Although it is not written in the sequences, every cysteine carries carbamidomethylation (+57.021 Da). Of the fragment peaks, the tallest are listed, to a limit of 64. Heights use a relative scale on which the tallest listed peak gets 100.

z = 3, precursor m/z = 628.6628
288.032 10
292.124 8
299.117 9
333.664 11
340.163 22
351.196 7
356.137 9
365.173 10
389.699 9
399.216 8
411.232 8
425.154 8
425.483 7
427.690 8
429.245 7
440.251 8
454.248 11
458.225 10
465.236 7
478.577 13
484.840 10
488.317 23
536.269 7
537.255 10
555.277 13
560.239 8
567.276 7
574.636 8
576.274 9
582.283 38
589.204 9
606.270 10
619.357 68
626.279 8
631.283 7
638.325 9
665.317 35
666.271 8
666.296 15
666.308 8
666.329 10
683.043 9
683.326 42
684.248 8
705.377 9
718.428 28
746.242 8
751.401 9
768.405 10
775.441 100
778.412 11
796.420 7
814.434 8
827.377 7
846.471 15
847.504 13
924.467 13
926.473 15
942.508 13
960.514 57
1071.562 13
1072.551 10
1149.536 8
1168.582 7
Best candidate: PQNIETLQNAGVMSLLR
Confidence: 0.99
Modified residues: none
Calculated monoisotopic mass: 1882.9935 Da
Cleavages seen: 10 of 16
Precursor neutral mass: 1882.967 Da
Order taken from the database: P1-N3, I4-E5, S14-R17
Fragment assignments:
488.317  y4
619.357  y5
718.428  y6
775.441  y7
846.471  y8
960.514  y9
340.163  b3
582.283  b5
683.326  b6
796.420  b7
924.467  b8
351.196  y6-17(2+)
942.508  y9-18
1071.562  y10-17
536.269  y10-17(2+)
665.317  b6-18
666.308  b6-17
778.412  b7-18
1149.536  b11-17

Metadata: Experimental condition: organism: Macaca fascicularis; material: sperm. Peptides were generated by digestion with trypsin. Data were collected on timsTOF Pro.